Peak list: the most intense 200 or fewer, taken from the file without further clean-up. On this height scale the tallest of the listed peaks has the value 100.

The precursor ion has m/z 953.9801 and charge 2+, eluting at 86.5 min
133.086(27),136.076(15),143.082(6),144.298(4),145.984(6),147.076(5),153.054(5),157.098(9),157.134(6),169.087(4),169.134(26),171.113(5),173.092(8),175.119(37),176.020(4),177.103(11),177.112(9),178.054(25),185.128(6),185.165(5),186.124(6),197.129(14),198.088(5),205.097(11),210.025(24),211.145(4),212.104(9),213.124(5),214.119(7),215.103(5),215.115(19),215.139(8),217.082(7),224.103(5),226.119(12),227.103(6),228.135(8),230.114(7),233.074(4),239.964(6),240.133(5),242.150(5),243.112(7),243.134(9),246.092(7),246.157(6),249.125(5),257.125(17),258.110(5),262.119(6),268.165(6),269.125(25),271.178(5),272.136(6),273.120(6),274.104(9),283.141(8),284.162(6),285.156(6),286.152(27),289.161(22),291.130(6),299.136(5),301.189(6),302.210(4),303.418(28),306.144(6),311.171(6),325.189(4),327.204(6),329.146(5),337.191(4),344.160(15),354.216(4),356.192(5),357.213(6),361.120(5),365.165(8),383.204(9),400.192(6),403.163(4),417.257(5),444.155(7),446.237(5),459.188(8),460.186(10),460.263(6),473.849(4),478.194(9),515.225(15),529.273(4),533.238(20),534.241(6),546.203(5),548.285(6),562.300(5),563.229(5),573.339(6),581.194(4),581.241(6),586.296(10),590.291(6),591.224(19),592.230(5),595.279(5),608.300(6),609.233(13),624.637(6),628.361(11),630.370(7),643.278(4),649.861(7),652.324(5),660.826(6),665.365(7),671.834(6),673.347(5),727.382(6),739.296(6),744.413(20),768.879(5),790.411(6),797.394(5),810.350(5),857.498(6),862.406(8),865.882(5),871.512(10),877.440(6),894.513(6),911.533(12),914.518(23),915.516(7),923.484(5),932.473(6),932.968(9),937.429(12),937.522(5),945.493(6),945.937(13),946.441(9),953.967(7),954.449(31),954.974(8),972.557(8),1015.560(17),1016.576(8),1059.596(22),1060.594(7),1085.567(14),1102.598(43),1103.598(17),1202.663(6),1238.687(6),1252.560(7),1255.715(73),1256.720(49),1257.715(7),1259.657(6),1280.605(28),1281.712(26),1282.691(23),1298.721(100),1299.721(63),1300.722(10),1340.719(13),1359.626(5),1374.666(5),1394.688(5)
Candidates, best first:
1. GFTDGMPVSTGINGLK[Carbamyl]GGR (highly likely)
Mods: carbamylation on K16
Theoretical neutral mass: 1905.9367 Da
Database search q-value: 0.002
Protein match: Methylamine utilization protein MauG (ccpA, A0A0S4KVN1)
Residues the ladder does not order: G1-F2, D4-G5, P7-V8, G14-L15
Peak assignments: 175.12 [y(1)+], 177.10 [a(2)+], 205.10 [b(2)+], 215.12 [y(2)-NH3+], 272.14 [y(3)-NH3+], 274.10 [TDG internal], 284.16 [PVS internal], 285.16 [GIN internal], 286.15 [K[Carbamyl]GG internal], 289.16 [y(3)+], 306.14 [b(3)+], 403.16 [b(4)-H2O+], 460.19 [b(5)-H2O+], 460.26 [y(4)+], 478.19 [b(5)+], 581.24 [a(6)+], 591.22 [b(6)-H2O+], 592.23 [b(6)-H2O+ 13C], 609.23 [b(6)+], 630.37 [y(6)+], 649.86 [y(13)++], 727.38 [y(7)-NH3+], 744.41 [y(7)+], 857.50 [y(8)+], 914.52 [y(9)+], 915.52 [y(9)+ 13C], 1015.56 [y(10)+], 1085.57 [y(11)-NH3+], 1102.60 [y(11)+], 1103.60 [y(11)+ 13C], 1298.72 [y(13)+], 1299.72 [y(13)+ 13C], 1300.72 [y(13)+ 13C2]

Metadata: The biological material was derived from Candidatus Nitrospira inopinata. The protease here was trypsin. Acquisition details: instrument Q Exactive HF, fragmentation HCD.